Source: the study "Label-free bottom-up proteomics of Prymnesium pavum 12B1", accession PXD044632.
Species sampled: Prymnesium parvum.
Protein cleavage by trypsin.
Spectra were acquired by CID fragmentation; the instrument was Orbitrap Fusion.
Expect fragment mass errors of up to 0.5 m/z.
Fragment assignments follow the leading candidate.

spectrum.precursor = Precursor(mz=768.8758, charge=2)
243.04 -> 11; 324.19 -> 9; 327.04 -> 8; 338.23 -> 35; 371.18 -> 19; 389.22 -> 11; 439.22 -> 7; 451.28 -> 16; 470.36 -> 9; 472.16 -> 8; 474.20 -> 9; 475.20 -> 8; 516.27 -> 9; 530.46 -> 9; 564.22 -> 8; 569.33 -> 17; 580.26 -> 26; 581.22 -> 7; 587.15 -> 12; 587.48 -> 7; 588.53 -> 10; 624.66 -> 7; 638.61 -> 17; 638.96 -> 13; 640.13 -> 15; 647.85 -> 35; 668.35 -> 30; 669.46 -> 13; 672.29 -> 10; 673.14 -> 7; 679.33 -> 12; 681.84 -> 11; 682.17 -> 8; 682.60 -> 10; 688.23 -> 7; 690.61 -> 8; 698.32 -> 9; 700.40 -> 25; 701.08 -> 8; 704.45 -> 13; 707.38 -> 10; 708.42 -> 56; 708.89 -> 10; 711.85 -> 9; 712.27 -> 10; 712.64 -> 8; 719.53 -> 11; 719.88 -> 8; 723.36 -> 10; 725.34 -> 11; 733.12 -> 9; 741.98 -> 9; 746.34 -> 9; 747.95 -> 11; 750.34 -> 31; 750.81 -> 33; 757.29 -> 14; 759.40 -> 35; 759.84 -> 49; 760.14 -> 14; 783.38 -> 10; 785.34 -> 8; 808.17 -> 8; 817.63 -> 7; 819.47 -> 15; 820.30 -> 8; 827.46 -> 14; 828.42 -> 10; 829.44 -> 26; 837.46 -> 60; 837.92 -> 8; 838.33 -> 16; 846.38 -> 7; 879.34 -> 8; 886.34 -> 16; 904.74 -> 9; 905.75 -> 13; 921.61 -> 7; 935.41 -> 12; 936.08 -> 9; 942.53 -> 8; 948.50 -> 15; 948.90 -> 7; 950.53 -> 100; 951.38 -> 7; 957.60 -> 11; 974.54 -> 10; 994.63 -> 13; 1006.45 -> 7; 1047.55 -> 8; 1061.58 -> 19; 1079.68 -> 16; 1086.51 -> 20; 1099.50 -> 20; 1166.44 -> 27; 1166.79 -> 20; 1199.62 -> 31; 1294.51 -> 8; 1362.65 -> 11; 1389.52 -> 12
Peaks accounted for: y2 338.23; y3 451.28; y4 580.26; y5 708.42; y6 837.46; y7 950.53; y8 1079.68; y10 2+ 647.85; b2 243.04; b3 371.18; b5 587.48; b6 700.40; b7 829.44; b8 957.60; b9 1086.51; b10 1199.62; b11 1362.65; y6-H2O 819.47; y8-H2O 1061.58; b5-H2O 569.33; precursor-H2O 2+ 759.84; y4 isotope 581.22; y6-H2O isotope 820.30; y7 isotope 951.38
Leading candidate: LEQSELEQEIYR
Estimated confidence: 99%
Next best: none found
Molecular formula: C66H105N17O25 | Calculated monoisotopic mass: 1535.7468 Da | Precursor mass error: -6.3 ppm | Matched intensity: 42% | Bond coverage: 10 of 11 | Protein: Coiled-coil domain-containing protein 39 (AB1Y20_001990, A0AB34J9Q3) | Position in protein: 763-774 | Organism: Prymnesium parvum | Measured neutral mass: 1535.737 Da | Residues whose order the peaks leave open: L1-E2